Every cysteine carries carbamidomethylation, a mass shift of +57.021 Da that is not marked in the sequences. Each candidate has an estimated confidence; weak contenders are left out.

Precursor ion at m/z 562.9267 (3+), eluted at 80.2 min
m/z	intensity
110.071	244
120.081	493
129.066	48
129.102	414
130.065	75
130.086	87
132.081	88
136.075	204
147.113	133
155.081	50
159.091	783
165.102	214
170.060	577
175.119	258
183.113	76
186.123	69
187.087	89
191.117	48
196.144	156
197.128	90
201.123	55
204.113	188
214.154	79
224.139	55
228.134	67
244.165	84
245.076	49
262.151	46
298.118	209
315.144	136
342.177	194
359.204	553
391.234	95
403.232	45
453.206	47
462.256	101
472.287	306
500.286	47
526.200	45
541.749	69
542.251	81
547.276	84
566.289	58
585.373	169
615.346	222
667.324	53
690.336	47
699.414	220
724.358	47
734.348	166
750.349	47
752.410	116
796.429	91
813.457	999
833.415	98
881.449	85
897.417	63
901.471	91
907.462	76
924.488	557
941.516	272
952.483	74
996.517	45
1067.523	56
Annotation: [(175.119, "y1"), (615.346, "y5"), (752.410, "y6"), (881.449, "y7"), (1067.523, "y8"), (690.336, "y12²⁺"), (186.123, "y3-H2O²⁺"), (500.286, "y4-H2O"), (315.144, "int(GAW)"), (110.071, "immonium H"), (120.081, "immonium F"), (159.091, "immonium W")]
Leading candidate: FCPSGAWEHPETLR - 90%
Calculated monoisotopic mass: 1685.7620 Da | Explained intensity: 24% | Cleavages seen: 6 of 13 | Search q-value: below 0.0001 | Stretches of unproven order: F1-C2, P3-A6, P10-L13

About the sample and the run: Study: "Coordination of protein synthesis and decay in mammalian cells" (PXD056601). In terms of species, the sample is from Mus musculus. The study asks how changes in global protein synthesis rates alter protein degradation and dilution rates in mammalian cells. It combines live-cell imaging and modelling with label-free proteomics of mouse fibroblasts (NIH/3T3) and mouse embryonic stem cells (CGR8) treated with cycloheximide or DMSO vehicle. Peptides were generated by digestion with trypsin. Instrument used: Orbitrap Exploris 480. Fragmentation used: HCD.